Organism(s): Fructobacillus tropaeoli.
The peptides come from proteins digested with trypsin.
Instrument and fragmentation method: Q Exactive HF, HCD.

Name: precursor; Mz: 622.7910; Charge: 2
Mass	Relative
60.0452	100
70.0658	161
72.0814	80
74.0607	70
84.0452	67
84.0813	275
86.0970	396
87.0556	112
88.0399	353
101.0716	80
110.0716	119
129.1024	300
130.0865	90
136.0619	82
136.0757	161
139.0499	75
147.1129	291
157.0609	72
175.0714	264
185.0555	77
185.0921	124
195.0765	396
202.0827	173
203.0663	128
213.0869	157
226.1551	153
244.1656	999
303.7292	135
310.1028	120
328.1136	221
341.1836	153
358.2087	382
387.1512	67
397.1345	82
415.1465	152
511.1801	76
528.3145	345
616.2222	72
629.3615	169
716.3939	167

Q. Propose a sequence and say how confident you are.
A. [Gln->pyro-Glu]-QTDSNSTGLNPK [99%]

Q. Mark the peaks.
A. 147.1129 y1 | 244.1656 y2 | 358.2087 y3 | 528.3145 y5 | 629.3615 y6 | 716.3939 y7 | 213.0869 b2 | 328.1136 b3 | 415.1465 b4 | 616.2222 b6 | 129.1024 y1-H2O | 130.0865 y1-NH3 | 226.1551 y2-H2O | 341.1836 y3-NH3 | 195.0765 b2-H2O | 310.1028 b3-H2O | 397.1345 b4-H2O | 511.1801 b5-H2O | 84.0452 a1 | 185.0921 a2 | 387.1512 a4 | 175.0714 DS-CO internal | 185.0555 DS-H2O internal | 202.0827 SN internal | 203.0663 DS internal | 60.0452 imm S | 70.0658 imm P | 74.0607 imm T | 84.0813 imm K-NH3 | 86.0970 imm L/I | 87.0556 imm N | 88.0399 imm D | 101.0716 imm Q

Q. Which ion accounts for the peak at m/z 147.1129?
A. What appears at m/z 147.1129 is y1, namely the last residue (K), charge 1+.

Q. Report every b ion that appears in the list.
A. b2, b3, b4 and b6.

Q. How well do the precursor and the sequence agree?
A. From the calculated m/z, 622.7913, an error of -0.5 ppm follows.

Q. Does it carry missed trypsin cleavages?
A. Count: 0.